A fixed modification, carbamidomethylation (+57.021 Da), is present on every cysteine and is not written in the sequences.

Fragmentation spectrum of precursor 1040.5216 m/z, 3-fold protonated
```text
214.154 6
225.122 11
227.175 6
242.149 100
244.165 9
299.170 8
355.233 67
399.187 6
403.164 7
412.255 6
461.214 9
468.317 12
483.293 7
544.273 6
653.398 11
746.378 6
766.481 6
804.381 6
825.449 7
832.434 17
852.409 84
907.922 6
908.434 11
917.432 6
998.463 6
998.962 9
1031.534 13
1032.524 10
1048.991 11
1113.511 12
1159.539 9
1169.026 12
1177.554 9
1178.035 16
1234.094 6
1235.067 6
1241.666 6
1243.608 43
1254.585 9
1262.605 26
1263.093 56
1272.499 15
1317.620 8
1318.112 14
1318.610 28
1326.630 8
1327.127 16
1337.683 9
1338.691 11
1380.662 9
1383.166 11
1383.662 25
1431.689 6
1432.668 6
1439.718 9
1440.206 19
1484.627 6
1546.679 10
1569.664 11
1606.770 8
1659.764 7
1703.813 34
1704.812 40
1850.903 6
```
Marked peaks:
y7	832.434
y9	1031.534
y11	1243.608
y12	1380.662
y14	1606.770
y15	1703.813
y15^2+	852.409
y17^2+	998.463
y18^2+	1048.991
y19^2+	1113.511
y20^2+	1177.554
y21^2+	1234.094
y22^2+	1262.605
y23^2+	1326.630
y24^2+	1383.166
y25^2+	1439.718
b2	242.149
b3	355.233
b4	468.317
b6	653.398
b7	766.481
y16-H2O^2+	907.922
y16-NH3^2+	908.434
y20-NH3^2+	1169.026
y23-H2O^2+	1317.620
y23-NH3^2+	1318.112
b2-NH3	225.122
a2	214.154
internal IL	227.175
internal LQG	299.170
internal ILQG	412.255
internal PPEH	461.214
internal QILQ	483.293
y17^2+ isotope	998.962
y9 isotope	1032.524
y22^2+ isotope	1263.093
y23-NH3^2+ isotope	1318.610
y23^2+ isotope	1327.127
y24^2+ isotope	1383.662
y25^2+ isotope	1440.206
y15 isotope	1704.812
Peptide candidates:
1) IQILQGLQETYEPPEHPDQAPCSLISR 99%
Mods: only the fixed ones
Formula: C136H215N37O45S
Monoisotopic mass: 3118.5393 Da
Intensity explained: 81%
Cleavages seen: 15 of 26
Protein's organism: Mus musculus
Order taken from the database: I1-Q2, Y11-E12, P14-E15, P17-D18, Q19-A20, P21-R27

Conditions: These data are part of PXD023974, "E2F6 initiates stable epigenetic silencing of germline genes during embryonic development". Organism of origin: Mus musculus. Mass spectrometer used: Q Exactive Plus.